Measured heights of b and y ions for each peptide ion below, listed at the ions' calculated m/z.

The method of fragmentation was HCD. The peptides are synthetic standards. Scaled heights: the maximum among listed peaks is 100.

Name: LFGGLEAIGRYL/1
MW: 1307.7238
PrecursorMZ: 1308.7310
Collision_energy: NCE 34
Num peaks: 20
261.160 3 b2
295.165 5 y2
318.181 2 b3
375.203 15 b4
451.266 6 y3
488.287 8 b5
508.288 13 y4
617.329 12 b6
621.372 7 y5
688.366 32 b7
692.409 56 y6
801.451 10 b8
821.452 4 y7
858.472 2 b9
934.536 3 y8
991.557 3 y9
1014.573 30 b10
1048.579 9 y10
1177.636 9 b11
1195.647 100 y11

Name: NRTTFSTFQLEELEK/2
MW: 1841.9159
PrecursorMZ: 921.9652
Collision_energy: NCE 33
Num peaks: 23
147.113 57 y1
276.155 43 y2
389.239 43 y3
473.247 17 b4
478.235 22 b8++
518.282 52 y4
542.265 52 b9++
598.807 26 b10++
620.315 17 b5
647.325 30 y5
663.328 22 b11++
707.347 26 b6
727.849 22 b12++
760.409 17 y6
808.395 48 b7
955.463 61 b8
1083.522 100 b9
1196.606 30 b10
1223.615 13 y10
1325.648 65 b11
1454.691 91 b12
1567.775 17 b13
1696.818 35 b14

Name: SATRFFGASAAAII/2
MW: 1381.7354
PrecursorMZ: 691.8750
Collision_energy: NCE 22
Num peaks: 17
132.102 1 y1
245.186 20 y2
316.223 2 y3
387.260 1 y4
498.749 12 b10++
534.267 60 b11++
545.329 1 y6
569.786 100 b12++
612.840 2 y12++
626.328 29 b13++
710.362 2 b6
838.421 3 b8
925.453 1 b9
996.490 3 b10
1067.527 5 b11
1138.564 35 b12
1251.648 1 b13

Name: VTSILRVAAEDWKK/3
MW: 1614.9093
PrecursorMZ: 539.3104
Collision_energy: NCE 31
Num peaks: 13
147.113 8 y1
201.123 18 b2
275.208 4 y2
461.287 11 y3
551.804 2 y9++
576.314 2 y4
608.346 10 y10++
664.888 10 y11++
705.357 2 y5
708.404 100 y12++
758.928 64 y13++
776.394 3 y6
847.431 1 y7

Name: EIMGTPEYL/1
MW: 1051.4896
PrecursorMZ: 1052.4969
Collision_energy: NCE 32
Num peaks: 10
132.102 5 y1
243.134 19 b2
295.165 47 y2
374.174 3 b3
424.208 4 y3
431.196 6 b4
521.261 100 y4
532.244 6 b5
622.308 6 y5
810.370 3 y7